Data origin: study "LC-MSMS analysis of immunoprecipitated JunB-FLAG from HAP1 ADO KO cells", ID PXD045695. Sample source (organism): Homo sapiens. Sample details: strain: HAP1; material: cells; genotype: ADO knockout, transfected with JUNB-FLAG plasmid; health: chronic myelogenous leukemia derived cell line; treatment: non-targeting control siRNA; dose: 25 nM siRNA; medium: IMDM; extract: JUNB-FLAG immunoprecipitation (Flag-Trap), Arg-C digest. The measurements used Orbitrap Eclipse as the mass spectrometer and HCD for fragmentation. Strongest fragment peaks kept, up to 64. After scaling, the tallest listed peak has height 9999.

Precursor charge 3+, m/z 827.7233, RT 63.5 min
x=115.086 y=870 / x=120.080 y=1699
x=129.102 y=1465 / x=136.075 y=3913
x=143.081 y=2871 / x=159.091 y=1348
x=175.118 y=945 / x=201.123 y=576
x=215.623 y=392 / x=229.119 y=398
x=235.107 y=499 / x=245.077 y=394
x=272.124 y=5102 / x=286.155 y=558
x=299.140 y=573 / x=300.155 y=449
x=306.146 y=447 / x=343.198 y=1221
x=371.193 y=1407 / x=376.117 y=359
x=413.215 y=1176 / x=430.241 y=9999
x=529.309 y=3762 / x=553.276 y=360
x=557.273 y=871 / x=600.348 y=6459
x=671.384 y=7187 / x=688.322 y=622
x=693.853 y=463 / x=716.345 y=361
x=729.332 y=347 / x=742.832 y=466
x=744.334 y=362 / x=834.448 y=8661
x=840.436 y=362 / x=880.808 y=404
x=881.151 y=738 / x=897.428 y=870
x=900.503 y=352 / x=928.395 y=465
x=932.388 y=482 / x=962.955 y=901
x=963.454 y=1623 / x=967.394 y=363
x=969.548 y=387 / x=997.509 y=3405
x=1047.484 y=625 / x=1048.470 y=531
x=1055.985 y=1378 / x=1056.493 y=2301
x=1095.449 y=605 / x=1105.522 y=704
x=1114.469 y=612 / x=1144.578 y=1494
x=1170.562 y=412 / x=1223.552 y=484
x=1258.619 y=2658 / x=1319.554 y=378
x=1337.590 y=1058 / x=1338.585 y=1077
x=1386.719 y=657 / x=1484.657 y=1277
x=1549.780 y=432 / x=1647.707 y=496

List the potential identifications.
AAEVWMDEYKNFYYAAVPSAR 0.99

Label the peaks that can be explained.
m/z 430.241: y4
m/z 834.448: y8
m/z 671.384: y7
m/z 600.348: y6
m/z 272.124: b3
m/z 136.075: imm(Y)
m/z 529.309: y5
m/z 997.509: y9
m/z 143.081: b2
m/z 1258.619: y11
m/z 1056.493: y17(2+) isotope
m/z 120.080: imm(F)
m/z 963.454: y16(2+) isotope
m/z 1144.578: y10
m/z 371.193: b4
m/z 1055.985: y17(2+)
m/z 159.091: imm(W)
m/z 1484.657: b12
m/z 343.198: a4
m/z 413.215: y4-17
m/z 1338.585: b11 isotope
m/z 1337.590: b11
m/z 175.118: y1
m/z 962.955: y16(2+)
m/z 557.273: b5
m/z 115.086: a2
m/z 897.428: y15(2+)
m/z 1105.522: y18(2+)
m/z 1386.719: y12
m/z 1047.484: y17-17(2+)
m/z 688.322: b6
m/z 1095.449: b9
m/z 201.123: int. EV-28
m/z 286.155: int. VW
m/z 235.107: int. YA
m/z 1647.707: b13
m/z 1223.552: b10
m/z 932.388: b8
m/z 742.832: b12(2+)
m/z 693.853: y12(2+)
m/z 300.155: int. AEV
m/z 306.146: int. YAA
m/z 1549.780: y13
m/z 229.119: int. EV
m/z 245.077: int. DE
m/z 215.623: y4(2+)
m/z 1319.554: b11-18
m/z 553.276: int. YKNF
m/z 376.117: int. MDE